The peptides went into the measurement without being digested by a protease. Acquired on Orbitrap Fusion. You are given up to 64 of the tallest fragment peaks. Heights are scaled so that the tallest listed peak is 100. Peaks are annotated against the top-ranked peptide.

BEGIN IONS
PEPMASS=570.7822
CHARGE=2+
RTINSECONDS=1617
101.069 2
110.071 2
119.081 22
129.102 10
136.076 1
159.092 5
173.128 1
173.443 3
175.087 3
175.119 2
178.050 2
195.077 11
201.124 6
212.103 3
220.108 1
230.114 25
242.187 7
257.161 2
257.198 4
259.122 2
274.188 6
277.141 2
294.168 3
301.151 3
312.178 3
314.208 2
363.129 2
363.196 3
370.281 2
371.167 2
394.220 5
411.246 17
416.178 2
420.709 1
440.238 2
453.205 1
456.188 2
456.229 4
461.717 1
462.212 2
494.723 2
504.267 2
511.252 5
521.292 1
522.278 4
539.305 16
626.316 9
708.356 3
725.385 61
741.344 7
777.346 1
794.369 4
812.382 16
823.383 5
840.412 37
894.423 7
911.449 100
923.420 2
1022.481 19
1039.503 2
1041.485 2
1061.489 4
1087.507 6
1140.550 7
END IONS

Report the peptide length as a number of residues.
9 residues in total.

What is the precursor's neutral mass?
1139.550 Da [(m/z − 1.00728) × 2].

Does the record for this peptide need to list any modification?
None.

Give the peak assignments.
y2 (274.188), y3 (411.246), y4 (539.305), y5 (725.385), y5++ (363.196), y6 (840.412), y6++ (420.709), y7 (911.449), y7++ (456.229), y8 (1039.503), b2 (230.114), b3 (301.151), b4 (416.178), y2-NH3 (257.161), y3-NH3 (394.220), y4-H2O (521.292), y4-NH3 (522.278), y5-NH3 (708.356), y6-NH3 (823.383), y7-NH3 (894.423), y8-NH3 (1022.481), y8-H2O++ (511.252), b2-H2O (212.103), p (1140.550), internal-HR (294.168), Imm-H (110.071), Imm-W (159.092)

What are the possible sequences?
TQADWQHRV [high]

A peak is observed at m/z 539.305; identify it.
That peak, m/z 539.305, is y4: the last 4 residues (QHRV), charge 1+.